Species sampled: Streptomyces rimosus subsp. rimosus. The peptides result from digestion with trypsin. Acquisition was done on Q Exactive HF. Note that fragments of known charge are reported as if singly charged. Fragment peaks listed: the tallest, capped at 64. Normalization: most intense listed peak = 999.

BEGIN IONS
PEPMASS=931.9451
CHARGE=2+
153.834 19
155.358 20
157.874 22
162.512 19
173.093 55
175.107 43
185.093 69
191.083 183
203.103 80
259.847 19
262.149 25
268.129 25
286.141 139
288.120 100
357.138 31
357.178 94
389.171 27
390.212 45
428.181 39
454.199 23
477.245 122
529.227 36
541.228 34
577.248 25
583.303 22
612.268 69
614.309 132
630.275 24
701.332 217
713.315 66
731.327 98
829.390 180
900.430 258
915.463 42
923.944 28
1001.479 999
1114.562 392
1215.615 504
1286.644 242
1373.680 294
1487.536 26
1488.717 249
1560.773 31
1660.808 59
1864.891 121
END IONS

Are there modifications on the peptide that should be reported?
Nope.

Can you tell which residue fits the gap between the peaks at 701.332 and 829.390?
The peaks are 128.058 apart, matching glutamine (Q) with residue mass 128.059.

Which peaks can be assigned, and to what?
262.149 y(2) +SR, 390.212 y(3) +Q, 477.245 y(4) +S, 614.309 y(5) +H, 701.332 y(6) +S, 829.390 y(7) +Q, 900.430 y(8) +A, 1001.479 y(9) +T, 1114.562 y(10) +I, 1215.615 y(11) +T, 1286.644 y(12) +A, 1373.680 y(13) +S, 1488.717 y(14) +D, 1660.808 y(16) +TA, 203.103 b(2) +TT, 577.248 b(6), 185.093 b(2)-H2O, 286.141 b(3)-H2O, 357.178 b(4)-H2O, 630.275 b(7)-H2O, 731.327 b(8)-H2O, 175.107 a(2), 173.093 internal TA, 288.120 internal TAD

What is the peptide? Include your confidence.
TTTADSATITAQSHSQSR, high

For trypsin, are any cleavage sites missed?
There are none.

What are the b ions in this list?
b2 and b6.